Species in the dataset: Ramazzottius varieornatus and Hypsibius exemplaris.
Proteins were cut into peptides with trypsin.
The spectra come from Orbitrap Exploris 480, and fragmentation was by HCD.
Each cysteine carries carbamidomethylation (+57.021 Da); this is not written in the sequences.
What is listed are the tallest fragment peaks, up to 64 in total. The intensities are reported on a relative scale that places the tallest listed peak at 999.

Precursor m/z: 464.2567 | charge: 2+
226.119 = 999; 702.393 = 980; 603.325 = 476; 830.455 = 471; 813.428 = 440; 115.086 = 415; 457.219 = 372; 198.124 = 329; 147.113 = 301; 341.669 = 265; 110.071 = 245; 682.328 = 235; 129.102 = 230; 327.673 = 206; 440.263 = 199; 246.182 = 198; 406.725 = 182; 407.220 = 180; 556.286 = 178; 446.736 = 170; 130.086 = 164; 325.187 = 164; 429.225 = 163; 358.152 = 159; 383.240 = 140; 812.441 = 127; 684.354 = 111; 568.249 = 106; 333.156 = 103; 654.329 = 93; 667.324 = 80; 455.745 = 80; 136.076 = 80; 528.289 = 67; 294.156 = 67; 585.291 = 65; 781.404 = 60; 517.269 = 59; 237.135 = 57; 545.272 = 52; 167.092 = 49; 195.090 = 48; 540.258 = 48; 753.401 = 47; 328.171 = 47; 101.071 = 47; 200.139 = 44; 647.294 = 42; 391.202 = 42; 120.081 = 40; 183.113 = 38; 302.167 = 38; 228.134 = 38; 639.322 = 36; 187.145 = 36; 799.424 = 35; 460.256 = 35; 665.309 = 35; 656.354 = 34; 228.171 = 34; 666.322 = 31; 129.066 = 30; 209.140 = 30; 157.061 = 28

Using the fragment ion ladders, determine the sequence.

The precursor has m/z 464.2567 and charge 2+, which gives a neutral mass of 926.499 Da.

From the C-terminus, the y series, with water plus one proton (19.018) as its origin:
y1 147.113: +128.095 = K
y2 246.182: +99.069 = V
y3 383.240: +137.058 = H
y4 440.263: +57.023 = G
y5 603.325: +163.062 = Y
y6 702.393: +99.068 = V
y7 830.455: +128.062 = Q
Gap between the last y ion and the whole peptide (MH+): 97.05 = P

b series (read from the N-terminus; start 1.007, a proton):
b2 226.119: +225.112 = a gap that may be P + Q (this step gives no order)
b3 325.187: +99.068 = V
b5 545.272: +220.085 = a gap that may be G + Y (this step gives no order)
b6 682.328: +137.056 = H
b7 781.404: +99.076 = V
Taking water and the last b ion from MH+ leaves 128.09 = K

Spectrum assigned to PQVYGHVK (calc. 926.497 Da).

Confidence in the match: very high
Peaks accounted for: 101.071 is immonium Q; 110.071 is immonium H; 129.102 is y1-H2O; 130.086 is y1-NH3; 136.076 is immonium Y; 147.113 is y1; 167.092 is internal GH-CO; 195.090 is internal GH; 198.124 is a2; 200.139 is internal QV-CO; 209.140 is internal HV-CO; 226.119 is b2; 228.134 is internal QV; 228.171 is y2-H2O; 237.135 is internal HV; 246.182 is y2; 294.156 is internal GHV; 302.167 is y5++; 325.187 is b3; 333.156 is b6-NH3++; 341.669 is b6++; 358.152 is internal YGH; 383.240 is y3; 391.202 is b7++; 407.220 is y7-NH3++; 440.263 is y4; 455.745 is parent-NH3++; 457.219 is internal VYGH; 545.272 is b5; 603.325 is y5; 665.309 is b6-NH3; 682.328 is b6; 702.393 is y6; 753.401 is a7; 781.404 is b7; 813.428 is y7-NH3; 830.455 is y7